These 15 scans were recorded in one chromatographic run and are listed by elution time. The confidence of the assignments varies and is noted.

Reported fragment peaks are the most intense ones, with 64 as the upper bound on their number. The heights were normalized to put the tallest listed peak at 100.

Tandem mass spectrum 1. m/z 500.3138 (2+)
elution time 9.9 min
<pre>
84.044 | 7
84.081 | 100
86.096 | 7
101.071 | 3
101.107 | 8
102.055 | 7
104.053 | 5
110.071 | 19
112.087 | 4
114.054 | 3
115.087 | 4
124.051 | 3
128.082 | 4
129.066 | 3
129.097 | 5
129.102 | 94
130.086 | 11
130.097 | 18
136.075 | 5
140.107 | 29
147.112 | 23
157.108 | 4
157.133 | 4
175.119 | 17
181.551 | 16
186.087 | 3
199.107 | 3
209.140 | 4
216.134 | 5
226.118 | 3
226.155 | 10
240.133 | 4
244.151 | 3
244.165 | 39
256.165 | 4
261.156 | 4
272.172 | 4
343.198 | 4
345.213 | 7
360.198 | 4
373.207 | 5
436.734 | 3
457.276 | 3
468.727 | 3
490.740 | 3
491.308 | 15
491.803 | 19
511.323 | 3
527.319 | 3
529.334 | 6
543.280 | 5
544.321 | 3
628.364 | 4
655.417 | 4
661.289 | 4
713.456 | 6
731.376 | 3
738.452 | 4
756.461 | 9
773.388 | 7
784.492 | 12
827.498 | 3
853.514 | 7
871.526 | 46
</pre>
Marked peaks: nothing assigned
Peptide matches: no reliable match
Measured neutral mass: 998.613 Da

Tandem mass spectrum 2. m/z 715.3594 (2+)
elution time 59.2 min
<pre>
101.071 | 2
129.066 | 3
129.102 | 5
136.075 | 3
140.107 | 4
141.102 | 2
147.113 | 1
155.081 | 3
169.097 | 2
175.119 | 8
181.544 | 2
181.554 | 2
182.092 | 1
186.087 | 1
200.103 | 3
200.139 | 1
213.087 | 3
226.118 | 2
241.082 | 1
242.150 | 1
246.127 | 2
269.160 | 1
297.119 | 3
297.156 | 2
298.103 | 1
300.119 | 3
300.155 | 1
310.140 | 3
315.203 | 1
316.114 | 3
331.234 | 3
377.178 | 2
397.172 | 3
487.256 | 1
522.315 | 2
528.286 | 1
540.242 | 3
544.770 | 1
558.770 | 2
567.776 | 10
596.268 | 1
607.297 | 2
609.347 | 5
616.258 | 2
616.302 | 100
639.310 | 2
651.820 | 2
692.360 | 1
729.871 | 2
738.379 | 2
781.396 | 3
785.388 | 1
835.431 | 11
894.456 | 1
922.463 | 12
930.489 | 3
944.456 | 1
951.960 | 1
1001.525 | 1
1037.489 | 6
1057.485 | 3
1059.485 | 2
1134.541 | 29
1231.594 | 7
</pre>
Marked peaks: 129.10 (y1-H2O), 930.49 (y8), 331.23 (y2), 316.11 (b3), 101.07 (immonium Q), 298.10 (b3-H2O), 147.11 (y1), 1001.53 (y9)
Peptide matches:
- EADLAAQEEAAK(+56.03)K - 0.40
Measured neutral mass: 1428.704 Da

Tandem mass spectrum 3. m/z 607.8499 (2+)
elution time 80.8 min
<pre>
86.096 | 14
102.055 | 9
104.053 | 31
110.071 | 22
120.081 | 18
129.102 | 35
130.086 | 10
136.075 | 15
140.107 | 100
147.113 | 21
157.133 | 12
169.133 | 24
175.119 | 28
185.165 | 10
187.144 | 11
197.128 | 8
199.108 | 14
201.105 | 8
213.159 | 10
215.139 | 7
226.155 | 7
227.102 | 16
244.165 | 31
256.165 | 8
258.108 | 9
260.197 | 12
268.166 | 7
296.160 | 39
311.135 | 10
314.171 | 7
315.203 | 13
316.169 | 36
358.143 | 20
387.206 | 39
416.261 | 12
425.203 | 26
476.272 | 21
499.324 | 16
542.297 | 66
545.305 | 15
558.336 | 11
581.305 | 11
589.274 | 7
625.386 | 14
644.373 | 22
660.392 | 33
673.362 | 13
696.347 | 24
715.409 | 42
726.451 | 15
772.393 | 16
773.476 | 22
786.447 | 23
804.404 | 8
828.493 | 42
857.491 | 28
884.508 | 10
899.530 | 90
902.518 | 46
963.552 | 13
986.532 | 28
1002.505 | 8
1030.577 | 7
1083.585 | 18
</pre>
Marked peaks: 899.53 (y8), 715.41 (y6), 828.49 (y7), 387.21 (b3), 316.17 (b2), 104.05 (immonium M), 175.12 (y1), 644.37 (y5), 545.31 (y4), 86.10 (immonium L/I), 416.26 (y3), 102.06 (immonium E), 256.17 (internal ALA)
Peptide matches:
- MK(+56.03)ALAVEGK(+56.03)R - 0.90
Modified residues: propionylation on K2 and propionylation on K9; Formula: C53H95N15O15S; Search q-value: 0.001; Measured neutral mass: 1213.685 Da; Order not fixed by the main ion series: M1-K2, G8-K9

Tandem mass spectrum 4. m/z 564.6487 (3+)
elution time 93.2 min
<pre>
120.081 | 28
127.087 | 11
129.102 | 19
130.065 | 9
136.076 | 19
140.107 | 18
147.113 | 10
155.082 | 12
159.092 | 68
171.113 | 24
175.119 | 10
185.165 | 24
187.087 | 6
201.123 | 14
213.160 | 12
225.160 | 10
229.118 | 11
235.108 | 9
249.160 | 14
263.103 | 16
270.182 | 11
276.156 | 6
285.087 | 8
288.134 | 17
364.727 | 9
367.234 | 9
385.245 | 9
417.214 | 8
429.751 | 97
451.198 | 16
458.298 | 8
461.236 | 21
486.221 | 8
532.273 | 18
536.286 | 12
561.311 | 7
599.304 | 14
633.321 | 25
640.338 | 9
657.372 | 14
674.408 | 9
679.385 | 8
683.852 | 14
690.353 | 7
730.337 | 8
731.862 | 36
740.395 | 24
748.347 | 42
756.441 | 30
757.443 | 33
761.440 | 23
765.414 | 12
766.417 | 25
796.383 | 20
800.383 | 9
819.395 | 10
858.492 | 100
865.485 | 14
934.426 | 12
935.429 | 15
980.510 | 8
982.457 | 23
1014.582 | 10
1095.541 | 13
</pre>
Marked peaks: 185.17 (a2), 740.40 (y12(2+)), 982.46 (y8), 136.08 (immonium Y), 683.85 (y11(2+)), 1095.54 (y9), 213.16 (b2), 175.12 (y1), 819.40 (y7), 640.34 (y10(2+)), 690.35 (y6), 561.31 (y5)
Peptide matches:
- LVLSK(+56.03)LYEEGSNKR - 0.40
Measured neutral mass: 1690.924 Da

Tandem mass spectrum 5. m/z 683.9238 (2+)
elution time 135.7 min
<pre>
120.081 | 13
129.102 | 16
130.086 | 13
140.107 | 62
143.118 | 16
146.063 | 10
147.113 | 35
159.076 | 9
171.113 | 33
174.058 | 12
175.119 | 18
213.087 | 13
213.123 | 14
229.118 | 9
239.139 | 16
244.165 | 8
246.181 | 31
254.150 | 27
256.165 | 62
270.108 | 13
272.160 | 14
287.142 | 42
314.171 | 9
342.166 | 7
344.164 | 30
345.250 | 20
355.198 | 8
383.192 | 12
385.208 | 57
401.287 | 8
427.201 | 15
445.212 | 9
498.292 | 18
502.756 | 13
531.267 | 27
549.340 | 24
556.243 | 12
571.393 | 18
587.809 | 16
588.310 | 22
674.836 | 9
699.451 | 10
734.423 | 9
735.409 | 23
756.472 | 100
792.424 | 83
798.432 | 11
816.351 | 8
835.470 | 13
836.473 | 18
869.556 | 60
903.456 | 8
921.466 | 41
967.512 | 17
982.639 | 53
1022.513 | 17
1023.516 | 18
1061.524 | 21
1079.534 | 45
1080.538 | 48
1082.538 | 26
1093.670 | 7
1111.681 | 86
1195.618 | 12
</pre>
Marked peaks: 756.47 (y7), 1111.68 (y10), 256.17 (b2), 869.56 (y8), 385.21 (b3), 982.64 (y9), 175.12 (y1), 498.29 (b4), 571.39 (y5), 239.14 (b2-NH3), 835.47 (b8-H2O), 699.45 (y6), 401.29 (y3), 1093.67 (y10-H2O)
Peptide matches:
- AK(+56.03)ELLGQGLLLR - 0.90
Modified residues: propionylation on K2; Formula: C62H111N17O17; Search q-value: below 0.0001; Measured neutral mass: 1365.833 Da; Order not fixed by the main ion series: A1-K2, G8-L9

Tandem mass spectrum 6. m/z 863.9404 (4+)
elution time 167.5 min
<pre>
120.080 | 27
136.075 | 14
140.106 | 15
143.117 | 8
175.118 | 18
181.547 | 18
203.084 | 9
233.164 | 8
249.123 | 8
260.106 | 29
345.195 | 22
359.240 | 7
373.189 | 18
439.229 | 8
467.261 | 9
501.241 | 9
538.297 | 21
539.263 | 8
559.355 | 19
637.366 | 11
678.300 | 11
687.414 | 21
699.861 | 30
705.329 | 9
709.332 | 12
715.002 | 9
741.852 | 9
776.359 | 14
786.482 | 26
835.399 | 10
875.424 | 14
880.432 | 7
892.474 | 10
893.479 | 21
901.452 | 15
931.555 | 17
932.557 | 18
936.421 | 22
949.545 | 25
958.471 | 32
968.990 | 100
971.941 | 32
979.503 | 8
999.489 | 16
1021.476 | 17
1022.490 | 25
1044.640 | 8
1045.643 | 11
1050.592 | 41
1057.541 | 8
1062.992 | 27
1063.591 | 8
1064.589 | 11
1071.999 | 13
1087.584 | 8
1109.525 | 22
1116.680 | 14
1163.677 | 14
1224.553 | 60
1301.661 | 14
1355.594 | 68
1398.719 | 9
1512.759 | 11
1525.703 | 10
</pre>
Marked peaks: 1050.59 (y8), 971.94 (b18(2+)), 1062.99 (b20-H2O(2+)), 120.08 (immonium F), 786.48 (y6), 949.55 (y7), 936.42 (b17(2+)), 687.41 (y5), 559.36 (y4), 175.12 (y1), 1021.48 (b19(2+)), 136.08 (immonium Y), 1163.68 (y9), 776.36 (b14-NH3(2+)), 1072.00 (b20(2+)), 835.40 (b15(2+)), 892.47 (y15(2+)), 715.00 (b20(3+)), 501.24 (b4), 359.24 (y2)
Peptide matches:
- SRQELEQHSVDTASTSDAVTFITYVQSLK(+56.03)R - 0.40
Measured neutral mass: 3451.732 Da

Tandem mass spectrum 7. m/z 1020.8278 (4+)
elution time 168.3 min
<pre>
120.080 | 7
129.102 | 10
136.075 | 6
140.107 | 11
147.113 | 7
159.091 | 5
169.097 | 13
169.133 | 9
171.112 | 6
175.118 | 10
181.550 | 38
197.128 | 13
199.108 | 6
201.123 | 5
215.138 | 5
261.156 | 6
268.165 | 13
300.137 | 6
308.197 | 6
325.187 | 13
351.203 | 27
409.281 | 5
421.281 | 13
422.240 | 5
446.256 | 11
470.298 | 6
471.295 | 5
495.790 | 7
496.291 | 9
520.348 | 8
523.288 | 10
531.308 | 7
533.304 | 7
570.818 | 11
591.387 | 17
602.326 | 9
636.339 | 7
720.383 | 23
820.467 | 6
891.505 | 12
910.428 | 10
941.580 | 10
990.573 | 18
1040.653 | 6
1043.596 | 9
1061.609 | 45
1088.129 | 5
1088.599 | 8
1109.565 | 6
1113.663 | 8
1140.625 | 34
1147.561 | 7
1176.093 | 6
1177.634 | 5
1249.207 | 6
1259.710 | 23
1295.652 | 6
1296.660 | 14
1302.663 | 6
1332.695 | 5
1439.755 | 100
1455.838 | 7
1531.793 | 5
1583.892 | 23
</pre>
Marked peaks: 1439.76 (y13), 1061.61 (b11), 1140.63 (y10), 720.38 (y13(2+)), 1259.71 (b13), 1583.89 (b16), 990.57 (b10), 591.39 (internal PPIIVA), 421.28 (internal PPII), 197.13 (internal PV), 268.17 (internal PAV), 325.19 (internal PVQ), 169.10 (internal AP), 891.51 (b9), 570.82 (y10(2+)), 446.26 (b9(2+)), 523.29 (internal PTPVQ), 129.10 (y1-H2O), 169.13 (internal PV-CO), 1043.60 (b11-H2O), 520.35 (internal PPIIV), 531.31 (b11(2+)), 1455.84 (b15), 495.79 (b10(2+)), 147.11 (y1), 636.34 (y11(2+)), 171.11 (internal AV), 300.14 (internal PAM), 308.20 (internal PPI), 199.11 (a2), 820.47 (b8), 1249.21 (y24(2+)), 422.24 (internal PVQP), 201.12 (internal TV)
Peptide matches:
- EPVRAPAVAVAPTPVQPPIIVAPVATVPAMPQEK(+56.03)LASSPK - 0.35
Measured neutral mass: 4079.282 Da

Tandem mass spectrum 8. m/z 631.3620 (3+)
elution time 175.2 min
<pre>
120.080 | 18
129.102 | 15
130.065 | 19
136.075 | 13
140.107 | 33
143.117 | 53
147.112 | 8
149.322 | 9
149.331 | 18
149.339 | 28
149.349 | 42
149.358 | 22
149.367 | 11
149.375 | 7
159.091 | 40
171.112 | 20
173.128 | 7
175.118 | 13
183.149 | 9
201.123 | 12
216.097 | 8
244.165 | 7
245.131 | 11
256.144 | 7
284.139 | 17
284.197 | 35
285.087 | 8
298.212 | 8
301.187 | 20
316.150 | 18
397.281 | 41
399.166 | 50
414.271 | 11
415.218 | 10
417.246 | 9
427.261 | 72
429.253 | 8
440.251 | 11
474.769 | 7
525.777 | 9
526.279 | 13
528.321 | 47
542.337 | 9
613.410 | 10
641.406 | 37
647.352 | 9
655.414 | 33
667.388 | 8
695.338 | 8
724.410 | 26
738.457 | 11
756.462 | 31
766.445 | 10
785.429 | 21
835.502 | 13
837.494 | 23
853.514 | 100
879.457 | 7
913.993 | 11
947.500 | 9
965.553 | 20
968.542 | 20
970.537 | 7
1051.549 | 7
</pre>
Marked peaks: 853.51 (y8), 427.26 (y8(2+)), 143.12 (internal IG-CO), 399.17 (internal PWD), 528.32 (b4), 397.28 (b3), 159.09 (immonium W), 641.41 (b5), 284.20 (b2), 655.41 (y6), 756.46 (y7), 171.11 (internal IG), 301.19 (y3), 968.54 (y9), 284.14 (internal PW), 129.10 (y1-H2O), 835.50 (y8-H2O), 414.27 (y4), 738.46 (b6), 245.13 (internal IM), 440.25 (internal PTGK(+56.03)), 613.41 (a5), 542.34 (internal K(+56.03)IML), 298.21 (internal K(+56.03)I), 429.25 (internal K(+56.03)IM), 147.11 (y1), 244.17 (y2), 256.14 (internal PW-CO)
Peptide matches:
- VK(+56.03)IMLPWDPTGK(+56.03)IGPK - 0.85
Modified residues: propionylation on K2 and propionylation on K12; Formula: C90H146N20O22S; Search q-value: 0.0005; Taxon: Homo sapiens; Measured neutral mass: 1891.064 Da; Order not fixed by the main ion series: V1-K2, G11-K12

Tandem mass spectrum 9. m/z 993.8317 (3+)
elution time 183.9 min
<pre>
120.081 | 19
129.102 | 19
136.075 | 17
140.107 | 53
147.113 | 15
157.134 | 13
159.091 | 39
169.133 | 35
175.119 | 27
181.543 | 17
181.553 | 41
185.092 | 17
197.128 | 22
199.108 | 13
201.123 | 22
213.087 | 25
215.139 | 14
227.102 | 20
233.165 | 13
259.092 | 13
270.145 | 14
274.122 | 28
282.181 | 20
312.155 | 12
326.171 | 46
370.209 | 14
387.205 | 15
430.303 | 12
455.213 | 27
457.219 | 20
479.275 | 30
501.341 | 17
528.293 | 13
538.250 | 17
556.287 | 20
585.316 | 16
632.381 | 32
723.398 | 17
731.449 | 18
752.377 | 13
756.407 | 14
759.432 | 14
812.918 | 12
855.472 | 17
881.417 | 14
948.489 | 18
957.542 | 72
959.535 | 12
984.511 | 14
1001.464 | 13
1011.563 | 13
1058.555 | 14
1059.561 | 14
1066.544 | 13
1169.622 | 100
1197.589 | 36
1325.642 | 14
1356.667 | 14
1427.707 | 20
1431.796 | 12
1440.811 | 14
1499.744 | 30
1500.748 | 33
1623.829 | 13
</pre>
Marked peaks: 1169.62 (y10), 957.54 (y8), 326.17 (internal PVE), 159.09 (immonium W), 632.38 (y5), 479.28 (y8(2+)), 455.21 (internal PVEE), 457.22 (b4), 1427.71 (y12), 556.29 (b5), 129.10 (y1-H2O), 731.45 (y6), 538.25 (internal PDPEV), 855.47 (b8), 501.34 (y4), 585.32 (y10(2+)), 147.11 (y1), 387.21 (internal MAK(+56.03)), 756.41 (b7), 370.21 (internal GNVV), 984.51 (b9), 1356.67 (b12), 1623.83 (y14), 528.29 (a5), 312.16 (internal DPV), 430.30 (y3)
Peptide matches:
- VWGNVVTVEWADPVEEPDPEVMAK(+56.03)VK - 0.90
Modified residues: propionylation on K24; Formula: C136H207N31O42S; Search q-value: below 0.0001; Taxon: Homo sapiens; Measured neutral mass: 2978.473 Da; Order not fixed by the main ion series: V1-N4, V6-T7, W10-D12, P13-V14, P17-D18, P19-E20, K24-V25

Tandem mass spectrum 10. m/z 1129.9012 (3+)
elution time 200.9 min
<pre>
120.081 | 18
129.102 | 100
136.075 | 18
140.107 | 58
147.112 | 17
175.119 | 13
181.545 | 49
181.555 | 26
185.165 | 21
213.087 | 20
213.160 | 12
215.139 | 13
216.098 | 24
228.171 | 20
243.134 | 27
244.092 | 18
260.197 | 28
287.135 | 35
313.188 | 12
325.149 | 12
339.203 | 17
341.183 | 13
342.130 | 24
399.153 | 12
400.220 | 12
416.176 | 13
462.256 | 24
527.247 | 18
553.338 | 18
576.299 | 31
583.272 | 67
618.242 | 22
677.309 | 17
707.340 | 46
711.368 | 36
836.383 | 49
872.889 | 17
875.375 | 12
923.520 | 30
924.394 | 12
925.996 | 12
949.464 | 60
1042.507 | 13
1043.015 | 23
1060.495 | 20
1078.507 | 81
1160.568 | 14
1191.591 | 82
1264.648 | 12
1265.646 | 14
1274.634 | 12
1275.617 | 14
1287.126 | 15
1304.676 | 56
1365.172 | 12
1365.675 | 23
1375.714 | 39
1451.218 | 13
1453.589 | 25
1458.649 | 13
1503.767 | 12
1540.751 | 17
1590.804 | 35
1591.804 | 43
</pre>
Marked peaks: 129.10 (y1-H2O), 1191.59 (y10), 1078.51 (y9), 949.46 (y8), 1304.68 (y11), 836.38 (y7), 707.34 (y6), 1591.80 (y14 iso1), 1375.71 (y12), 1590.80 (y14), 287.14 (internal SQA), 576.30 (y5), 923.52 (b8), 260.20 (y2), 243.13 (internal LE), 216.10 (internal SQ), 342.13 (internal PDE), 462.26 (y4), 1043.02 (b19(2+) iso1), 618.24 (internal PDEFE), 185.17 (a2), 1060.50 (y9-H2O), 213.09 (internal PD), 120.08 (immonium F), 1540.75 (b13), 147.11 (y1), 1265.65 (b11 iso1), 341.18 (internal KPD), 1042.51 (b19(2+)), 215.14 (internal LE-CO), 213.16 (b2), 1264.65 (b11), 400.22 (internal ISQA), 313.19 (internal QAL), 1503.77 (y13)
Peptide matches:
- IVK(+57.02)PNGEKPDEFESGISQALLELEMNSDLK - 0.35
- IVKPNGEK(+57.02)PDEFESGISQALLELEMNSDLK - 0.35
Measured neutral mass: 3386.682 Da

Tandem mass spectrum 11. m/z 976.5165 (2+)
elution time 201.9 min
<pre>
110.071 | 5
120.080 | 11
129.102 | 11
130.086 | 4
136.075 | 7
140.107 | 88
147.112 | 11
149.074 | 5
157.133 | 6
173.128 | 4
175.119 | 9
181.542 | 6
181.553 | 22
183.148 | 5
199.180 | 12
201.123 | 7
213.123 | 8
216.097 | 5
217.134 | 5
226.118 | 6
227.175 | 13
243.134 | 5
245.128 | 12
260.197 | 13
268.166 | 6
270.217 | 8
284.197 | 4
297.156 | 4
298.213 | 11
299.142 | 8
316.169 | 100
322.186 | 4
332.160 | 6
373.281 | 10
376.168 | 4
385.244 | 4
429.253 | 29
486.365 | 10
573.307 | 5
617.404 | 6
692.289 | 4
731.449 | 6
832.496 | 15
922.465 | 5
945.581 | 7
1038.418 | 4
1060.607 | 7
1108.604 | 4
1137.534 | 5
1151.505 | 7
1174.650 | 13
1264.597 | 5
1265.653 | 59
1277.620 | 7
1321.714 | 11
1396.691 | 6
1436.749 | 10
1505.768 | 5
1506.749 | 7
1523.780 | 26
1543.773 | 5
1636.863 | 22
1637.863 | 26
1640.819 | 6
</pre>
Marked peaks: 316.17 (b2), 429.25 (b3), 1637.86 (y14 iso1), 1523.78 (y13), 1636.86 (y14), 832.50 (y7), 227.18 (internal LL), 1174.65 (y10), 260.20 (y2), 199.18 (internal LL-CO), 1321.71 (y11), 147.11 (y1), 120.08 (immonium F), 129.10 (y1-H2O), 298.21 (internal K(+56.03)L), 1436.75 (y12), 373.28 (y3), 486.37 (y4), 270.22 (internal K(+56.03)L-CO), 299.14 (b2-NH3), 945.58 (y8), 1060.61 (y9), 1506.75 (y13-NH3), 201.12 (internal LS), 617.40 (y5), 731.45 (y6), 216.10 (internal TN), 1505.77 (y13-H2O), 385.24 (internal K(+56.03)LS), 173.13 (internal LS-CO), 130.09 (y1-NH3)
Peptide matches:
- MK(+56.03)LSDFNDITNMLLLK - 0.90
Modified residues: propionylation on K2; Formula: C87H146N20O26S2; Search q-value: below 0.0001; Taxon: Homo sapiens; Measured neutral mass: 1951.018 Da; Order not fixed by the main ion series: M1-K2

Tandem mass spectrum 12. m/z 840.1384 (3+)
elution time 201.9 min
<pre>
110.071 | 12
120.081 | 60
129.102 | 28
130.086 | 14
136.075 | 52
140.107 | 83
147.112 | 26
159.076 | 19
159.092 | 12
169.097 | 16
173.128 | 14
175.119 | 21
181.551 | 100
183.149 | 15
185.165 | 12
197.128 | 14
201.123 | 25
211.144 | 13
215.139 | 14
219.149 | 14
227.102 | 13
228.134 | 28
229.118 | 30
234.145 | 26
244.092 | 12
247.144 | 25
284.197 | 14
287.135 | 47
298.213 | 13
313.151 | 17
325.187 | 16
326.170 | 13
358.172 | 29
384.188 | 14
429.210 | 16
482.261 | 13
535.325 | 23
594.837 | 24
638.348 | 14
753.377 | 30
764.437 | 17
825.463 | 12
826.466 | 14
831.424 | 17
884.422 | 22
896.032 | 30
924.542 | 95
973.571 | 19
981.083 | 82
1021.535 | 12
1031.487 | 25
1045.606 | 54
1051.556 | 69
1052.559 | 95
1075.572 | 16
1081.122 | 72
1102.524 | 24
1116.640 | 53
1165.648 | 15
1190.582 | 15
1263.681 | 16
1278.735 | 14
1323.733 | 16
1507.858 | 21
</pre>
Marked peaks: 924.54 (y16(2+)), 981.08 (y17(2+)), 1081.12 (y19(2+)), 120.08 (immonium F), 1045.61 (y18(2+)), 1116.64 (y20(2+)), 136.08 (immonium Y), 287.14 (b3), 896.03 (y15(2+)), 358.17 (b4), 129.10 (y1-H2O), 228.13 (internal LGG), 147.11 (y1), 234.15 (y2), 1507.86 (y12), 159.08 (b2), 429.21 (b5), 1323.73 (y11), 284.20 (internal GLL), 130.09 (y1-NH3)
Peptide matches:
- TGQAAELGGLLK(+56.03)YVRPFLNSISK - 0.75
Measured neutral mass: 2517.393 Da

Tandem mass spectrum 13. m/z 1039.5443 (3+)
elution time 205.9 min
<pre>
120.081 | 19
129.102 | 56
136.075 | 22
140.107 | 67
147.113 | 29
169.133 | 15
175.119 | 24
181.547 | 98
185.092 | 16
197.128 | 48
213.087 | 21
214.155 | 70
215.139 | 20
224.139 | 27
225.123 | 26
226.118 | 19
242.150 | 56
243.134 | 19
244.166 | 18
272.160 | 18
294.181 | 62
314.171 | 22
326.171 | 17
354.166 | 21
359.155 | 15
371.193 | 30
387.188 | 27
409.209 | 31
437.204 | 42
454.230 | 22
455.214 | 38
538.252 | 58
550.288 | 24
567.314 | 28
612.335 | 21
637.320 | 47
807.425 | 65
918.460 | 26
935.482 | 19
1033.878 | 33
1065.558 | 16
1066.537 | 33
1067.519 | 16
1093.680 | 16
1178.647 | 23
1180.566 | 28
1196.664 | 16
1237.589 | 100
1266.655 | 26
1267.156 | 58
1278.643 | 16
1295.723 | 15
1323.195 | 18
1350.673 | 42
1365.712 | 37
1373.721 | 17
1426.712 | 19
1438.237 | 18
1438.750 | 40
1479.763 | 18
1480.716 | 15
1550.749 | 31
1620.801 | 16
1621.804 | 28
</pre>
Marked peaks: 1237.59 (y11), 214.16 (a2), 807.43 (y7), 294.18 (y2), 538.25 (y4), 1267.16 (y22(2+) iso1), 242.15 (b2), 129.10 (y1-H2O), 197.13 (internal TL-H2O), 637.32 (y5), 1350.67 (y12), 1438.75 (y25(2+) iso1), 455.21 (b4-NH3), 1033.88 (precursor-NH3(3+)), 1550.75 (y14), 409.21 (y3), 371.19 (b3), 147.11 (y1), 1180.57 (y10), 567.31 (b5-H2O), 224.14 (b2-H2O), 1266.66 (y22(2+)), 918.46 (y8-NH3), 225.12 (b2-NH3), 1178.65 (b10-H2O), 454.23 (b4-H2O), 314.17 (internal EK(+56.03)), 354.17 (b3-NH3), 215.14 (internal TL), 243.13 (internal LE), 935.48 (y8), 120.08 (immonium F), 1438.24 (y25(2+)), 1323.20 (y23(2+)), 272.16 (internal TLG), 1373.72 (y24(2+)), 1065.56 (b9-H2O)
Peptide matches:
- QLETLGQEK(+56.03)LKLEAELGNMQGLVEDFK - 0.80
Measured neutral mass: 3115.611 Da

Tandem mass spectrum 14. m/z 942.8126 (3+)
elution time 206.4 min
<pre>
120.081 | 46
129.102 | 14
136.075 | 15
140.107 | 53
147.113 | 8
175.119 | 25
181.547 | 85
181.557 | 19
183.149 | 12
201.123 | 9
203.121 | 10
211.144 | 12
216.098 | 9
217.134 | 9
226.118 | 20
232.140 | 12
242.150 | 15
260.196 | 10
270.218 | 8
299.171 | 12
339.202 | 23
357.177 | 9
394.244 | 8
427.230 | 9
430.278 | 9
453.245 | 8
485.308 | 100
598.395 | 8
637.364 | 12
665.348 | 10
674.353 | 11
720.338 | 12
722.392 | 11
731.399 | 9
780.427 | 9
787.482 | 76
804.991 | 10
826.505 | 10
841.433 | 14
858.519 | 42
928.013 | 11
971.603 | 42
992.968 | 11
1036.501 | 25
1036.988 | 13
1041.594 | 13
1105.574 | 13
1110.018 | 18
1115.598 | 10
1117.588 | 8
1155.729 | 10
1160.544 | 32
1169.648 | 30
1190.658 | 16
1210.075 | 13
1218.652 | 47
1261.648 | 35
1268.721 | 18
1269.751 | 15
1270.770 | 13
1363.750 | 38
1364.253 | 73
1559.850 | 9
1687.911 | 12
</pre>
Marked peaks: 787.48 (y7), 120.08 (immonium F), 858.52 (y8), 1160.54 (b21-H2O(2+)), 129.10 (y1-H2O), 211.14 (b2-NH3), 260.20 (y2), 780.43 (y14(2+)), 1559.85 (y14), 394.24 (y7(2+)), 147.11 (y1)
Peptide matches:
- KVTDNISSC(+57.02)MENFNLGRASVNNLLK at M+2 - 0.30
Measured neutral mass: 2825.416 Da (M+2 peak)

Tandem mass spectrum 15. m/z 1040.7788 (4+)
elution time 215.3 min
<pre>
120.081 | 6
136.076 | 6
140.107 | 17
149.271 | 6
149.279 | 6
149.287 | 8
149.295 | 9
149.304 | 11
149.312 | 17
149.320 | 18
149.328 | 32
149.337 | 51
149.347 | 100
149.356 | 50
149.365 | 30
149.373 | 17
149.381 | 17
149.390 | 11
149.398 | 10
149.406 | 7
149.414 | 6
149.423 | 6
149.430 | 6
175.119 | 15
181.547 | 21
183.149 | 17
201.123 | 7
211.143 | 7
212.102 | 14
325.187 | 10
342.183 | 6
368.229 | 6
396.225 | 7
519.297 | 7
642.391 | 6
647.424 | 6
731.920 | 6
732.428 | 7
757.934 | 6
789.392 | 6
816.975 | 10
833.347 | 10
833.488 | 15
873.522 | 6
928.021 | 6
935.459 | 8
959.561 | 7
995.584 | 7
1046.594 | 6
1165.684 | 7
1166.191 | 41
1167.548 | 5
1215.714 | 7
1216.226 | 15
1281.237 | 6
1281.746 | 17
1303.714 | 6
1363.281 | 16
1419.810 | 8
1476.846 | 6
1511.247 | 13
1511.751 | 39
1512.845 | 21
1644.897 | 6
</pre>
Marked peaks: 1512.85 (y13), 175.12 (y1), 833.49 (y7), 833.35 (b8), 120.08 (immonium F), 647.42 (y5), 1046.59 (y9)
Peptide matches:
- MQSSIN(+0.98)GNPPLPNPFGDPNLSQPIMPIQQNVADILFVR - 0.50
- MQSSINGN(+0.98)PPLPNPFGDPNLSQPIMPIQQNVADILFVR - 0.05
Measured neutral mass: 4159.086 Da

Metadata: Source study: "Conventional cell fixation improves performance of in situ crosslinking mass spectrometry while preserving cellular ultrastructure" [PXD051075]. The study covers Escherichia coli and Homo sapiens. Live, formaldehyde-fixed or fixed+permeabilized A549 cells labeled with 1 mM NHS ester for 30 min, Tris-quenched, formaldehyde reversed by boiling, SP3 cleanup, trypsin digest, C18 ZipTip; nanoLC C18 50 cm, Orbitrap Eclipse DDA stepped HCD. Sample conditions: strain: A549; material: cells; treatment: 4% formaldehyde fixation; dose: 1 mM labeling reagent; time: 30 min labeling; medium: Ham's F-12K with 10% FBS. Proteins were digested with trypsin. Instrument: Orbitrap Eclipse, HCD.